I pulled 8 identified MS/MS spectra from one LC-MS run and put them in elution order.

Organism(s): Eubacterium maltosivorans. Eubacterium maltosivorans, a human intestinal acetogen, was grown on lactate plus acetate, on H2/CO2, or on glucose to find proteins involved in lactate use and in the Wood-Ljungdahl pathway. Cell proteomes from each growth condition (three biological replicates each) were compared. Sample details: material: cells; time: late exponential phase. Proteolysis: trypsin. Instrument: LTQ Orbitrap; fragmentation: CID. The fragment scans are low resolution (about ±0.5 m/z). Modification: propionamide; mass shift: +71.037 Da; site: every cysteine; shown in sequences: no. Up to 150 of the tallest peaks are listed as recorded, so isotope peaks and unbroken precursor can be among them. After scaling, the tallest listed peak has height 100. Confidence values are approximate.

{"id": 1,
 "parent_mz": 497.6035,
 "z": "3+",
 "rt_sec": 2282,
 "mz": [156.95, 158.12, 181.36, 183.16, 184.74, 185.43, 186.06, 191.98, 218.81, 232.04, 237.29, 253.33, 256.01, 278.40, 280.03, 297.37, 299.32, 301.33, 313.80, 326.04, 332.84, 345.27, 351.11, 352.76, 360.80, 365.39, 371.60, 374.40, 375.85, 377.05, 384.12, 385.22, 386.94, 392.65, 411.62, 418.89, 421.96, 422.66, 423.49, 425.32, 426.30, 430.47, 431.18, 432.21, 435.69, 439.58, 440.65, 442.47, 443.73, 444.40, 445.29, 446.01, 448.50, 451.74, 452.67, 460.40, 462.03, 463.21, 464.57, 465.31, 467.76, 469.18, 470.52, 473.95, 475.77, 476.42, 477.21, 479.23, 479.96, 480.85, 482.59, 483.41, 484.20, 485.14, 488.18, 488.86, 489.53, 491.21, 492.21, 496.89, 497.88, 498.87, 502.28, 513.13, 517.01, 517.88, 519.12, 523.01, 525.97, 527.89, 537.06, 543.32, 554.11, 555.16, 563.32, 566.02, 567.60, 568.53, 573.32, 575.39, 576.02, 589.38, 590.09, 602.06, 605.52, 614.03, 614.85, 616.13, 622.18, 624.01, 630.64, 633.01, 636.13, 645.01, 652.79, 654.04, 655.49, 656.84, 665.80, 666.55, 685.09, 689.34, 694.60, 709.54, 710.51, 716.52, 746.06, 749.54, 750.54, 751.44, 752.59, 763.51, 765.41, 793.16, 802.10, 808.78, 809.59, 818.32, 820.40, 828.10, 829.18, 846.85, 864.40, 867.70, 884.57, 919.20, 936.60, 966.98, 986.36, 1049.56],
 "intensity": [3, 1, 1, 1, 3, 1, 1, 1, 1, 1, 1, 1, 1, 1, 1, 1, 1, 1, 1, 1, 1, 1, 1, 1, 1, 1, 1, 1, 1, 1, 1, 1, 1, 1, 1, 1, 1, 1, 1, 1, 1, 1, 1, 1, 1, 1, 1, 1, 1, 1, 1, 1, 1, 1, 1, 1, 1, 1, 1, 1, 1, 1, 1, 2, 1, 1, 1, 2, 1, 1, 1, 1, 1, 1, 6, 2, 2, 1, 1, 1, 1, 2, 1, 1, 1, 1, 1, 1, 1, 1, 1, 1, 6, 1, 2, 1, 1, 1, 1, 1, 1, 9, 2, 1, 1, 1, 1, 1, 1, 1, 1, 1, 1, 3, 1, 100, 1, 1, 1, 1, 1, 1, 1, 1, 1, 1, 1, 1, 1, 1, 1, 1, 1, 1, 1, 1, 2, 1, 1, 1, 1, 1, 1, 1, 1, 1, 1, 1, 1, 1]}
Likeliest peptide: AIEAGIQVYNREK
Confidence: probable, 90%
Runners-up: none found
Fragment annotation: 156.95 = a(2)+, 554.11 = y(9)++, 589.38 = y(10)++, 645.01 = y(11)-H2O++, 654.04 = y(11)++

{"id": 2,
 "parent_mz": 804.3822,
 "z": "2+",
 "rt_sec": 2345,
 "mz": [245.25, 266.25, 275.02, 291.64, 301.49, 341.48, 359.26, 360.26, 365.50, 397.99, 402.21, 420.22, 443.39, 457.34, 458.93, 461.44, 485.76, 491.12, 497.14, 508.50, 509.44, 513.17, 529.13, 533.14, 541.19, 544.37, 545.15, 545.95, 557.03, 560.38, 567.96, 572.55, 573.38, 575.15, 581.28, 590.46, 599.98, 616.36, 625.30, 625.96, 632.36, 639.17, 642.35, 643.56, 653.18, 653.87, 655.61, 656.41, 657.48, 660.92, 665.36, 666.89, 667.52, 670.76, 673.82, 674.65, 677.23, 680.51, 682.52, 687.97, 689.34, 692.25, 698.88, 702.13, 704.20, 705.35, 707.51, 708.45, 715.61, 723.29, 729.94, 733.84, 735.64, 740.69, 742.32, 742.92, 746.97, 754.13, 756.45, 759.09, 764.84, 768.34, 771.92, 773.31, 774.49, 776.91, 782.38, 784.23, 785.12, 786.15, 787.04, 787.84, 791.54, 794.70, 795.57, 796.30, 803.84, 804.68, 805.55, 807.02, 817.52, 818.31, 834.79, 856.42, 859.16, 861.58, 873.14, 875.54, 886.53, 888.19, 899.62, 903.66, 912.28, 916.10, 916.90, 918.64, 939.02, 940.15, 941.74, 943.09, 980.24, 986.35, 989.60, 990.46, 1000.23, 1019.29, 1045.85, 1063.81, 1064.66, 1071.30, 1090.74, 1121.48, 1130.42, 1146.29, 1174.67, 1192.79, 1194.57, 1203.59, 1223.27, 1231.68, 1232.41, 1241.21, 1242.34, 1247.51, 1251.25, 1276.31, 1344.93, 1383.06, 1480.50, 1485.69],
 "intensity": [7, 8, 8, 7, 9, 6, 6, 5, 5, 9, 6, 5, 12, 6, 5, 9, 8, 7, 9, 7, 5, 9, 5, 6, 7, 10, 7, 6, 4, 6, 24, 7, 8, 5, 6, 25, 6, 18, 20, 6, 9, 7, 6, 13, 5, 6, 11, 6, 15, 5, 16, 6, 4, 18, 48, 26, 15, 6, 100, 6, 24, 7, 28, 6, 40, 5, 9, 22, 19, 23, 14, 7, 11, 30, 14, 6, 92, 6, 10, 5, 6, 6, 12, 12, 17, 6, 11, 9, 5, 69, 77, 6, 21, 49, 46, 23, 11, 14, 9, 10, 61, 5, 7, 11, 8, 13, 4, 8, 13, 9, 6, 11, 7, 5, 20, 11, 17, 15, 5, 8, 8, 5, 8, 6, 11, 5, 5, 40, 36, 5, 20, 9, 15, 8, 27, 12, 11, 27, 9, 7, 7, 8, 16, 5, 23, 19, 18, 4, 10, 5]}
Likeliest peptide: DENGEFVLNEEGKK
Confidence: confident, 99%
Runners-up: none found
Fragment annotation: 245.25 = b(2)+, 359.26 = b(3)+, 443.39 = y(4)-H2O+, 461.44 = y(4)+, 572.55 = y(5)-H2O+, 573.38 = y(5)-NH3+, 590.46 = y(5)+, 682.52 = y(12)++, 704.20 = y(6)+, 705.35 = y(6)+ M+1, 746.97 = y(13)++, 774.49 = b(7)-NH3+, 791.54 = b(7)+, 817.52 = y(7)+, 886.53 = b(8)-H2O+, 899.62 = y(8)-NH3+, 1045.85 = y(9)-H2O+, 1063.81 = y(9)+, 1192.79 = y(10)+

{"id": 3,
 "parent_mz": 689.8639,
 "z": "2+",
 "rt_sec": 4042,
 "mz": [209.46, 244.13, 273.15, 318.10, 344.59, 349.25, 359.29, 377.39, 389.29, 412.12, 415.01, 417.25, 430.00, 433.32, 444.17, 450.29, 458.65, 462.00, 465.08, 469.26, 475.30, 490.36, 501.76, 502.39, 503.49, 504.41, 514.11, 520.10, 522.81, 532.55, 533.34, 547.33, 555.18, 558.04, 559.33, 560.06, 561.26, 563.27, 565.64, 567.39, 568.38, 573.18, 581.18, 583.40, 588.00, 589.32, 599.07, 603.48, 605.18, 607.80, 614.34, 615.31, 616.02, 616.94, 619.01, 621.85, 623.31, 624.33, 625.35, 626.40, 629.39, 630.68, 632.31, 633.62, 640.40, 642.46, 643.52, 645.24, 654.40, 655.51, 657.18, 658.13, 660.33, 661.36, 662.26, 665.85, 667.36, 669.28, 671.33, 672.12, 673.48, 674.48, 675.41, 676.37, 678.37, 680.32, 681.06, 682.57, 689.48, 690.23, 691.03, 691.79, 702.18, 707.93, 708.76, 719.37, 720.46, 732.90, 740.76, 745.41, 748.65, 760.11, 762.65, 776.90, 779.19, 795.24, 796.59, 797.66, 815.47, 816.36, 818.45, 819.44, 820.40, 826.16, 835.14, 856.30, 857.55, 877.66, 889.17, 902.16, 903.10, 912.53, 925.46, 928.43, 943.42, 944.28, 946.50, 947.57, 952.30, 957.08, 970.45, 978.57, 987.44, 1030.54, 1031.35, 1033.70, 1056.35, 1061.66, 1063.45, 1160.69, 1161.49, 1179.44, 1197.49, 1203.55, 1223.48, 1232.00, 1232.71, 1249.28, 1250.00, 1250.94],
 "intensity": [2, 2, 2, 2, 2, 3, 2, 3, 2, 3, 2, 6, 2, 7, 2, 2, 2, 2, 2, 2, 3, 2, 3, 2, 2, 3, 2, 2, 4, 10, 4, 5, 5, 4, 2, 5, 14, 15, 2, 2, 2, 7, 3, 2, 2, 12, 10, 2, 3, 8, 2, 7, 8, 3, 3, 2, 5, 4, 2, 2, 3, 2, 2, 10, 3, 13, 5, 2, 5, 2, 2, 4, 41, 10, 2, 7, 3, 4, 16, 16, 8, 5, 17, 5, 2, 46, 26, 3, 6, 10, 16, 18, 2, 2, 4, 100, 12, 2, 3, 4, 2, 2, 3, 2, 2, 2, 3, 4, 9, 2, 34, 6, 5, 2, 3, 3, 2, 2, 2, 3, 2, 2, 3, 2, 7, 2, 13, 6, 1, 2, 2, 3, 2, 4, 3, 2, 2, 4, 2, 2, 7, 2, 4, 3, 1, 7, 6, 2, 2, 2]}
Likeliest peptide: LGFDKVPVCMAK
Confidence: confident, 99%
Runners-up: none found
Fragment annotation: 349.25 = y(3)+, 433.32 = b(4)+, 561.26 = b(5)+, 633.62 = y(11)++, 642.46 = b(6)-H2O+, 643.52 = b(6)-H2O+ M+1, 660.33 = b(6)+, 661.36 = b(6)+ M+1, 681.06 = prec-H2O++, 719.37 = y(6)+, 720.46 = y(6)+ M+1, 818.45 = y(7)+, 819.44 = y(7)+ M+1, 946.50 = y(8)+, 947.57 = y(8)+ M+1, 1030.54 = b(9)+, 1031.35 = b(9)+ M+1, 1161.49 = b(10)+, 1232.71 = b(11)+

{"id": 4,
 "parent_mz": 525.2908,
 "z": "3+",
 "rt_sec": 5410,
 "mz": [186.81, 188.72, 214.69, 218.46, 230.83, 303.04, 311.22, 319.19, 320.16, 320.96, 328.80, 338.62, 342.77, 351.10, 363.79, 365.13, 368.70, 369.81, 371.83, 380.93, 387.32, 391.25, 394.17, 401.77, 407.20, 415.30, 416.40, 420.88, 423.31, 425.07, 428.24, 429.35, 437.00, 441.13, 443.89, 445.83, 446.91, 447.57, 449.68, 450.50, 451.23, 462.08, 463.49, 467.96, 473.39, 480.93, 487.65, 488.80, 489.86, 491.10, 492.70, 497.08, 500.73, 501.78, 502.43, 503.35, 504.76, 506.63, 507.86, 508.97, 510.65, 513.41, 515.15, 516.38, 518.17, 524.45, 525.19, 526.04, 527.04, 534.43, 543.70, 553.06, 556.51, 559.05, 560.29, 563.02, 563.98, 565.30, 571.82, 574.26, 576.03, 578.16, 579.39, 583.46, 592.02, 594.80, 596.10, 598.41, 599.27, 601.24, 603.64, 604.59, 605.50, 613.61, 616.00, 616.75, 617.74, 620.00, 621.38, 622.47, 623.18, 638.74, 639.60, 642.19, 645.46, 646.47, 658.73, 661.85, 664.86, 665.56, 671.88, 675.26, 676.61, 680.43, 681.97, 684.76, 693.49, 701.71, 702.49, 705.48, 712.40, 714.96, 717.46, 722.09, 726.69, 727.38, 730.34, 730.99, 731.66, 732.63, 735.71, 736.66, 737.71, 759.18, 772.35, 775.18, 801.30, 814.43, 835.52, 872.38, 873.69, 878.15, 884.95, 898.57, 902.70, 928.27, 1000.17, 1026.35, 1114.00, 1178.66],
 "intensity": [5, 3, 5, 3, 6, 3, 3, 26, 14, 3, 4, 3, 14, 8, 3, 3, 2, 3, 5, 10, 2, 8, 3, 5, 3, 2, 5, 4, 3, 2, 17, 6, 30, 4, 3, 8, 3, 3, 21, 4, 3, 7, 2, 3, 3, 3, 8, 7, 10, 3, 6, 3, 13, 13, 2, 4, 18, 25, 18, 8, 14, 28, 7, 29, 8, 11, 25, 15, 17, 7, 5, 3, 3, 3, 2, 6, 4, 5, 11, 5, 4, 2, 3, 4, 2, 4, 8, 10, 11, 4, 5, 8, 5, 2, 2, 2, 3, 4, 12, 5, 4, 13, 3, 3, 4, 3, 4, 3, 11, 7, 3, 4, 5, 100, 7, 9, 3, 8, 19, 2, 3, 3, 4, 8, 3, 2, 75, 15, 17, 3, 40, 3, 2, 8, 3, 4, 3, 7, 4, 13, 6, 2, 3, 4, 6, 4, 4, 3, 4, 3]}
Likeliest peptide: DRDITTPVLMLTAK
Confidence: probable, 85%
Runners-up: none found
Fragment annotation: 319.19 = y(3)+, 387.32 = b(3)+, 437.00 = y(8)++, 449.68 = b(8)++, 487.65 = y(9)++, 506.63 = b(9)++, 571.82 = b(10)++, 702.49 = b(6)+, 730.34 = y(13)++, 872.38 = y(8)+, 898.57 = b(8)+

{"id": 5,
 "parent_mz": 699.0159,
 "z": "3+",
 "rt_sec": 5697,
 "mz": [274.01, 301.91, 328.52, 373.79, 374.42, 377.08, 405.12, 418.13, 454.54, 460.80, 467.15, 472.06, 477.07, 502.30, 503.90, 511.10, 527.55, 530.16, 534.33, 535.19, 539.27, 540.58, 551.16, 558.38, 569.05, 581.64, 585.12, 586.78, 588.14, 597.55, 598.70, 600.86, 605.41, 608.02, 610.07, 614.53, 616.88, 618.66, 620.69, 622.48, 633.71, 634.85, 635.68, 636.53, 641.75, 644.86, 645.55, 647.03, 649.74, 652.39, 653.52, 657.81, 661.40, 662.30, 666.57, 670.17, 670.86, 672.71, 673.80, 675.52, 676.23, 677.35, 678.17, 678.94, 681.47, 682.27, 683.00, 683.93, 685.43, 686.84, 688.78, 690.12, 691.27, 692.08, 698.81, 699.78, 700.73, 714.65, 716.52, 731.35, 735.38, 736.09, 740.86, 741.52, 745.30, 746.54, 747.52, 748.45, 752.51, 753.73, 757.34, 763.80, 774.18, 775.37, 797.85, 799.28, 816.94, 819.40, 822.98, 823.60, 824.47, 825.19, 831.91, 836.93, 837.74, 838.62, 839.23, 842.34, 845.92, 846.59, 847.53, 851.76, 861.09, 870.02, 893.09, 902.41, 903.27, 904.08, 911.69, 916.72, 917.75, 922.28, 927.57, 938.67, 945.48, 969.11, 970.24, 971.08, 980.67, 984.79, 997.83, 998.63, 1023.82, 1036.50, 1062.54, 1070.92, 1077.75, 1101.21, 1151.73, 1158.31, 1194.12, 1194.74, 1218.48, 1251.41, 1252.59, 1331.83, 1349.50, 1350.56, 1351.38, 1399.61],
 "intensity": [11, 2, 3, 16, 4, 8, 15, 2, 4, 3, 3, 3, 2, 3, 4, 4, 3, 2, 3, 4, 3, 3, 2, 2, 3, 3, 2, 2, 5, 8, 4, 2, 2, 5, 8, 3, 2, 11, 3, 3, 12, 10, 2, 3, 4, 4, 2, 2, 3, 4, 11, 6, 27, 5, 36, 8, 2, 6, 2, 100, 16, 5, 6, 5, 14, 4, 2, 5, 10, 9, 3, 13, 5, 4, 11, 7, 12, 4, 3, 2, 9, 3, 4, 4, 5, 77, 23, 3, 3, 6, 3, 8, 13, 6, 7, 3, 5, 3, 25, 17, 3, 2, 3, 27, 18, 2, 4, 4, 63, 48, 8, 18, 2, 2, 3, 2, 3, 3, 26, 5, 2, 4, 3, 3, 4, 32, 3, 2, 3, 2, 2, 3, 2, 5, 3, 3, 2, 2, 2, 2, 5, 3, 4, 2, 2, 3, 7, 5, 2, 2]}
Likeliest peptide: TGDMPLVLHGGTGIPDEMVR
Confidence: confident, 99%
Runners-up: none found
Fragment annotation: 274.01 = b(3)+ or y(2)+, 373.79 = y(6)++, 405.12 = y(3)+ or b(4)+, 534.33 = y(4)+, 618.66 = b(13)++, 666.57 = b(14)-H2O++, 675.52 = b(14)++, 746.54 = y(6)+, 747.52 = y(6)+ M+1, 836.93 = b(17)-H2O++ or y(16)-H2O++, 845.92 = y(16)++ or b(17)++, 911.69 = y(17)++ or b(18)++, 969.11 = y(18)++

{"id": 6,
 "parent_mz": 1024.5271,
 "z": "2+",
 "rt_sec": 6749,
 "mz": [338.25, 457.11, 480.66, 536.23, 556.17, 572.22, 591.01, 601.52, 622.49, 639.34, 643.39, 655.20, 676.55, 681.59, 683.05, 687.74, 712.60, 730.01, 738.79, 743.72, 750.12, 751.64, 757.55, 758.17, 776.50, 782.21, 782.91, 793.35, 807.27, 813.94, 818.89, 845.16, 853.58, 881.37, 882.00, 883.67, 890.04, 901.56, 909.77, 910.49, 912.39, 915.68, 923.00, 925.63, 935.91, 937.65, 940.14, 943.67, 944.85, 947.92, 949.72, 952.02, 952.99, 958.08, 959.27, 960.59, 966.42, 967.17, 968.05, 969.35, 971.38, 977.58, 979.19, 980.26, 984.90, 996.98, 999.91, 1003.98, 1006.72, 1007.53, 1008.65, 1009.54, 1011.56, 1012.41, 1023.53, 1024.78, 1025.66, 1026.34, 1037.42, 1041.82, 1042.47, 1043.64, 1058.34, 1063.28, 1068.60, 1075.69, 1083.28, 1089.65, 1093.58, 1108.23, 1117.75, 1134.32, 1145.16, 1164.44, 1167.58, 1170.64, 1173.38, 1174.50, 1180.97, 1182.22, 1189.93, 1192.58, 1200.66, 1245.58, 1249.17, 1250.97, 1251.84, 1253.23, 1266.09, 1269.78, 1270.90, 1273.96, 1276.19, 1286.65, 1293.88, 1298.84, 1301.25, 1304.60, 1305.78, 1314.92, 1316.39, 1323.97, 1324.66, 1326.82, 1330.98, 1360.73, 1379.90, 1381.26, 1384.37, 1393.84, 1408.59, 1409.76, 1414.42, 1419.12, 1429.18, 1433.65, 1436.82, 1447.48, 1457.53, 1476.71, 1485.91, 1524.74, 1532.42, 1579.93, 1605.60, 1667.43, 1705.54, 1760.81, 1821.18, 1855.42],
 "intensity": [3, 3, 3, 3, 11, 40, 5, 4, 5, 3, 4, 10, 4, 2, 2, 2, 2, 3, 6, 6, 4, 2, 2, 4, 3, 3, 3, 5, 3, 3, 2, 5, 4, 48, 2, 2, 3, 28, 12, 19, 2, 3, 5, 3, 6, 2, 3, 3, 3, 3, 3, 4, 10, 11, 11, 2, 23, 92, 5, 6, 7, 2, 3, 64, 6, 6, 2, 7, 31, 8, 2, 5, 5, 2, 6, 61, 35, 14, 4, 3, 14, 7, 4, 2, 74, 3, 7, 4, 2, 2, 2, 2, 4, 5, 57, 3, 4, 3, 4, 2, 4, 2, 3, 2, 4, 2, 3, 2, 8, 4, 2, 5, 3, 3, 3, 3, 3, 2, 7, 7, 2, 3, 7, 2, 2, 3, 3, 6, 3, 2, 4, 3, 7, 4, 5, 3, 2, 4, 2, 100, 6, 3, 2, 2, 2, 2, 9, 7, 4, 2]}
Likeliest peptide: MDPEVPLVVPEVNPEDLR
Confidence: confident, 99%
Runners-up: none found
Fragment annotation: 572.22 = b(5)+, 881.37 = b(8)+, 901.56 = y(16)++, 971.38 = y(8)+, 1068.60 = y(9)+, 1167.58 = y(10)+, 1305.78 = b(12)+, 1476.71 = y(13)+, 1760.81 = b(16)+

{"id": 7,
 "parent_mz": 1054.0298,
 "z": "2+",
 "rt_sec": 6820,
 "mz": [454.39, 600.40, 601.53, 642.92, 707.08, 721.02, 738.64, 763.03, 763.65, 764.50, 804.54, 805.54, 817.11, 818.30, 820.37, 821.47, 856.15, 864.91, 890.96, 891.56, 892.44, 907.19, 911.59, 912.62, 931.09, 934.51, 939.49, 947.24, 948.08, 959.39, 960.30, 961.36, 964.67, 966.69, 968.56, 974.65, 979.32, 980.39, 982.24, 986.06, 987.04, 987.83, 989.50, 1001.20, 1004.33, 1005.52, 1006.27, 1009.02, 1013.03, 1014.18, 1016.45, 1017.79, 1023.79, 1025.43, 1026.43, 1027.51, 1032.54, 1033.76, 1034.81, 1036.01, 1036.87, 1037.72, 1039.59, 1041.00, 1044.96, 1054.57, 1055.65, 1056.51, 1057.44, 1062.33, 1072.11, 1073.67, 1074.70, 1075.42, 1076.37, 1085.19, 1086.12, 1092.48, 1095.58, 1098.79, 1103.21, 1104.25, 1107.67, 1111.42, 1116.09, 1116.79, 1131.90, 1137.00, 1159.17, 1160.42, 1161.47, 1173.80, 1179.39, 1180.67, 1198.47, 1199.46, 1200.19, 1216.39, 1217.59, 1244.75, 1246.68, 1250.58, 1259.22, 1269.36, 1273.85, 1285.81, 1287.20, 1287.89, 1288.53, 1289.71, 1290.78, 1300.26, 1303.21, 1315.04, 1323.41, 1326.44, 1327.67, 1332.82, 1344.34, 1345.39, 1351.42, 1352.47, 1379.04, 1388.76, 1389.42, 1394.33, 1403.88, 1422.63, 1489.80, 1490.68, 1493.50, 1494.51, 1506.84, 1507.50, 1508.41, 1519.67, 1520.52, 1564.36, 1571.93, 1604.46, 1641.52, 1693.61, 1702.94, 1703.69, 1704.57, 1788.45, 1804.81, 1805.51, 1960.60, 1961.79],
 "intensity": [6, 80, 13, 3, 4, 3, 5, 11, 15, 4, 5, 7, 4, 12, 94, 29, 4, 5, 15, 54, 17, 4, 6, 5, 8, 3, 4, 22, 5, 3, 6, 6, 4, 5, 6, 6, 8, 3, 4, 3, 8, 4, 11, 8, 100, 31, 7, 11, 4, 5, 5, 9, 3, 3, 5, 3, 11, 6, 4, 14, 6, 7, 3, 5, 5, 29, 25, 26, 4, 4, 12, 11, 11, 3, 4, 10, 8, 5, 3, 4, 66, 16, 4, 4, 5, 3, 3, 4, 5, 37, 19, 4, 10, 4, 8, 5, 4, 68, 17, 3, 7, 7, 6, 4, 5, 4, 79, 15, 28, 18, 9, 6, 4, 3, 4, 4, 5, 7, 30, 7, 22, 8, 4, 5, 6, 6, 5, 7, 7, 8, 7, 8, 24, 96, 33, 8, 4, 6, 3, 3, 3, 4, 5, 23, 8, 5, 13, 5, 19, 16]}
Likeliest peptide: GLQDCMVEGVLAGYPVTGVK
Confidence: confident, 99%
Runners-up: none found
Fragment annotation: 600.40 = y(6)+, 601.53 = y(6)+ M+1, 763.03 = y(7)+, 818.30 = b(7)+, 820.37 = y(8)+, 821.47 = y(8)+ M+1, 891.56 = y(9)+, 892.44 = y(9)+ M+1, 947.24 = b(8)+, 948.08 = b(8)+ M+1, 987.04 = b(9)-NH3+, 1004.33 = y(10)+ or b(9)+, 1085.19 = b(10)-H2O+, 1086.12 = b(10)-H2O+ M+1, 1103.21 = b(10)+ or y(11)+, 1160.42 = y(12)+, 1161.47 = y(12)+ M+1, 1198.47 = b(11)-H2O+, 1216.39 = b(11)+, 1269.36 = b(12)-H2O+, 1287.20 = b(12)+, 1326.44 = b(13)-H2O+, 1344.34 = b(13)+, 1345.39 = b(13)+ M+1, 1507.50 = b(14)+, 1508.41 = b(14)+ M+1, 1519.67 = y(15)+, 1520.52 = y(15)+ M+1, 1604.46 = b(15)+, 1693.61 = y(16)+, 1703.69 = b(16)+, 1704.57 = b(16)+ M+1, 1804.81 = b(17)+, 1960.60 = b(19)+, 1961.79 = b(19)+ M+1

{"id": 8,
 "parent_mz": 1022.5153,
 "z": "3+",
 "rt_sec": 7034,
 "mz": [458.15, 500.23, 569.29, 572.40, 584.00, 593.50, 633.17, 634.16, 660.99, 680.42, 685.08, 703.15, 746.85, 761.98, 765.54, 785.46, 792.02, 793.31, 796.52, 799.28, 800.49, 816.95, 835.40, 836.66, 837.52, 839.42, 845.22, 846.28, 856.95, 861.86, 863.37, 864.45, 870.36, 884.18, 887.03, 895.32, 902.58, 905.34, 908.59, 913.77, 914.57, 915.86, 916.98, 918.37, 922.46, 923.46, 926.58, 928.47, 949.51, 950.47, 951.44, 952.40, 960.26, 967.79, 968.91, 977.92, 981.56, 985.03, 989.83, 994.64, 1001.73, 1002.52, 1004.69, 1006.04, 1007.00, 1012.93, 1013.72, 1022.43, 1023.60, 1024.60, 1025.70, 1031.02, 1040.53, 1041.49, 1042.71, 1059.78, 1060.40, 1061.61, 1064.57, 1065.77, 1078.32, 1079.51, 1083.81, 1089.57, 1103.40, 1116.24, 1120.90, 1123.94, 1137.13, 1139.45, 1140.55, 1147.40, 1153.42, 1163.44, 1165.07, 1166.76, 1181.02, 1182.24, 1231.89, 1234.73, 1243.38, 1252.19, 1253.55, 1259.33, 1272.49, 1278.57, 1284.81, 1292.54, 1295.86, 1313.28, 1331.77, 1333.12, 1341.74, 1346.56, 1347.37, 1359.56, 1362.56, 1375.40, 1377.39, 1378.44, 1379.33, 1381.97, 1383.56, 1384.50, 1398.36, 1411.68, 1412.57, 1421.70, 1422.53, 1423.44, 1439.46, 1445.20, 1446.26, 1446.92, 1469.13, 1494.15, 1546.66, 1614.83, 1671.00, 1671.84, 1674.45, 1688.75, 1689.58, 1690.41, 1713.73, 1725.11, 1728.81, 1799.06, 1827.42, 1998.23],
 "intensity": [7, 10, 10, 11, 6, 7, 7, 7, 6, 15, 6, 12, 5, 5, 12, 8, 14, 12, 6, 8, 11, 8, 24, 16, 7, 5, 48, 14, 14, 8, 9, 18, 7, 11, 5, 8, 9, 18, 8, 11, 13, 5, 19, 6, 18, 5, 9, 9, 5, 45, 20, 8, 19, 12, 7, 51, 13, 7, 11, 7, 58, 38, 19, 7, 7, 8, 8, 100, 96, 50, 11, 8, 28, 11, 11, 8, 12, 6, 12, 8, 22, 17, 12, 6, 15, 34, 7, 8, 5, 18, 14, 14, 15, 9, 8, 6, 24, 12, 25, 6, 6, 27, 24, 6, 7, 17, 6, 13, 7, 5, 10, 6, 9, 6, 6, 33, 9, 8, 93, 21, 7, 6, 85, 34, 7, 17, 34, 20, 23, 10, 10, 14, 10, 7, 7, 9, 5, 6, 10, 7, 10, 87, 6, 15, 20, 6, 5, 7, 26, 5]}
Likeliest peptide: STTGEKTMLDTLVPAVETLKSAYEGGAAPK
Confidence: probable, 90%
Runners-up: none found
Fragment annotation: 458.15 = b(5)-H2O+, 500.23 = y(6)+, 796.52 = y(16)++, 845.22 = y(17)++, 863.37 = y(9)+, 949.51 = b(9)+, 950.47 = y(10)+, 951.44 = y(10)+ M+1, 994.64 = b(19)++, 1001.73 = y(20)++, 1060.40 = y(11)-H2O+, 1078.32 = y(11)+, 1079.51 = y(11)+ M+1, 1147.40 = b(11)-H2O+, 1181.02 = y(23)++, 1231.89 = y(24)++, 1278.57 = b(12)+, 1292.54 = y(13)+, 1295.86 = y(25)++, 1377.39 = b(13)+, 1378.44 = b(13)+ M+1, 1411.68 = b(28)++, 1421.70 = y(14)+, 1439.46 = y(28)++, 1688.75 = y(17)+, 1689.58 = y(17)+ M+1